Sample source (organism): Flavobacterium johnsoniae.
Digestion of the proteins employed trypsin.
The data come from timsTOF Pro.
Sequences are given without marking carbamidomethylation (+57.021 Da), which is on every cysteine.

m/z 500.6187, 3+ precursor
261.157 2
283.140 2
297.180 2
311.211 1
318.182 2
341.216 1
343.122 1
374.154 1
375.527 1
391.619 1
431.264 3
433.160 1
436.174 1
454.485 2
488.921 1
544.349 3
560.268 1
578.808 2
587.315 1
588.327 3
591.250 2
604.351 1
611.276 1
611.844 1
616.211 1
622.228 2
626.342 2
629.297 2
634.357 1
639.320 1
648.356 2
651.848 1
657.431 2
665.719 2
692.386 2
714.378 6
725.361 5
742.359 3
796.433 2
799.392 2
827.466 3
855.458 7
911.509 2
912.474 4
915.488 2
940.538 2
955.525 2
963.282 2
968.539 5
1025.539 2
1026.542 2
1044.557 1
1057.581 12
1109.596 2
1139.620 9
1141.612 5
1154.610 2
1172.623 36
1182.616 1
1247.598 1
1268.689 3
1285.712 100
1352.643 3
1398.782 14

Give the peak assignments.
y2 (261.157); y3 (318.182); y4 (431.264); y5 (544.349); y6 (657.431); y9 (1057.581); y10 (1172.623); y11 (1285.712); y12 (1398.782); y10-H2O (1154.610); y11-NH3 (1268.689); y11-H2O++ (634.357); b11-NH3++ (611.844)

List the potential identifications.
TLIDEDRIILGNK
Conf.: 0.99

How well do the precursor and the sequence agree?
The computed m/z is 500.6191; the error is therefore -0.8 ppm.

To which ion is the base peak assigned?
mz=1285.712; ion=y11; description=the last 11 residues (IDEDRIILGNK), charge 1+

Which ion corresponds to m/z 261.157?
m/z 261.157 is identified as y2, representing the last 2 residues (NK), charge 1+.